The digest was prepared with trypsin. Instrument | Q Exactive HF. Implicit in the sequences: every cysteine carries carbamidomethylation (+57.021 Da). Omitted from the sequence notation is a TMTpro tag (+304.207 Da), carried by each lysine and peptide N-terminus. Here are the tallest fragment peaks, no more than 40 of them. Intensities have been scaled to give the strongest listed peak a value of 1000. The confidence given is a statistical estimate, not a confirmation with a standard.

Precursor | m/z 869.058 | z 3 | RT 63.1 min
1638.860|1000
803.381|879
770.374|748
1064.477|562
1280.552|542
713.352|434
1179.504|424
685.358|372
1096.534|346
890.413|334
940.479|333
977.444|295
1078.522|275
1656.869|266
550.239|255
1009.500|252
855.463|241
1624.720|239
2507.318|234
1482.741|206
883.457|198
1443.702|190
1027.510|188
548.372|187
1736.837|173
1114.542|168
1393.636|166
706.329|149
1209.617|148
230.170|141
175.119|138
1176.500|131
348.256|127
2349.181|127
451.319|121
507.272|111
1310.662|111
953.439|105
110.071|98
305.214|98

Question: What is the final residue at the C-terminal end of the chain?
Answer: Arginine, R.

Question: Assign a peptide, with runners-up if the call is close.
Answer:
1. SDS(ph)HGLGSSLTDSSSPGVGASCR, strong
2. S(ph)DSHGLGSSLTDSSSPGVGASCR, very weak
Too few site-determining ions to place the modification firmly.

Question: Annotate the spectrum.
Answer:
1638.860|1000 ?
803.381|879 y8
770.374|748 b5-H3PO4
1064.477|562 y11
1280.552|542 y13
713.352|434 b4-H3PO4
1179.504|424 y12
685.358|372 ?
1096.534|346 ?
890.413|334 y9
940.479|333 b7-H3PO4
977.444|295 y10
1078.522|275 ?
1656.869|266 ?
550.239|255 y5
1009.500|252 ?
855.463|241 ?
1624.720|239 y17
2507.318|234 ?
1482.741|206 ?
883.457|198 b6-H3PO4
1443.702|190 b12-H3PO4
1027.510|188 b8-H3PO4
548.372|187 ?
1736.837|173 ?
1114.542|168 b9-H3PO4
1393.636|166 y14
706.329|149 y7
1209.617|148 ?
230.170|141 ?
175.119|138 y1
1176.500|131 ?
348.256|127 ?
2349.181|127 ?
451.319|121 ?
507.272|111 b2
1310.662|111 ?
953.439|105 ?
110.071|98 imm H
305.214|98 cleaved tag

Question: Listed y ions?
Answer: y1, y5, y7, y8, y9, y10, y11, y12, y13, y14 and y17.

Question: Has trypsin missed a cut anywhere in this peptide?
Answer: There are none.